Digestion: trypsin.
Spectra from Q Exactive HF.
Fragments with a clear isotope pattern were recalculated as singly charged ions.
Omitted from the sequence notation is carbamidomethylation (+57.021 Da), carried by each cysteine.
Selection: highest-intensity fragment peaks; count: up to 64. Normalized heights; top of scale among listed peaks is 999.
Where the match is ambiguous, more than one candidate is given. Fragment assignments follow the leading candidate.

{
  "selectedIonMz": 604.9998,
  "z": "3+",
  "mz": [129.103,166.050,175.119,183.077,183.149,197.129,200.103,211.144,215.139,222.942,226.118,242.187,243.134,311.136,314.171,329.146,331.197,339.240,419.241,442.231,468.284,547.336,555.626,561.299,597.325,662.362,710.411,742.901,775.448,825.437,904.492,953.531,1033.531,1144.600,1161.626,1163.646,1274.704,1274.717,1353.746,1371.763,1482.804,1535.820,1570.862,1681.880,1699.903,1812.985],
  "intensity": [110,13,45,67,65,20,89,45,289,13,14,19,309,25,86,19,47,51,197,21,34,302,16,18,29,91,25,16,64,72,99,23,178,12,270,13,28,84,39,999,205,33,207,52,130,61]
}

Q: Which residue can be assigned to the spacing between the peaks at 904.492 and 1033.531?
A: Between the peaks lies a gap of 129.039, matching glutamate (E), for which the residue mass is 129.043.

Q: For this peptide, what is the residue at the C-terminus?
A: Arginine, R.

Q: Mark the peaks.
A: y1 +R 175.119; y3 +PF 419.241; y4 +K 547.336; y5 +D 662.362; y6 +L 775.448; y7 +E 904.492; y8 +E 1033.531; y9 +K 1161.626; y10 +L 1274.704; y11 +P 1371.763; y13 +AQ 1570.862; y14 +E 1699.903; b2 +LE 243.134; b3 +A 314.171; b4 +Q 442.231; y9-17 1144.600; y11-18 1353.746; y12-17 1482.804; y14-18 1681.880; a2 215.139; p 1812.985; int. PL-28 183.149; int. AQ 200.103; int. PL 211.144; int. QP 226.118; int. LK 242.187; int. EAQ-18 311.136; int. EAQ 329.146; int. PLK 339.240; int. PLKE 468.284; int. PLKEE 597.325; int. PLKEEL 710.411

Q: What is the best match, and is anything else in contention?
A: LEAQPLKEELDKPFR 0.99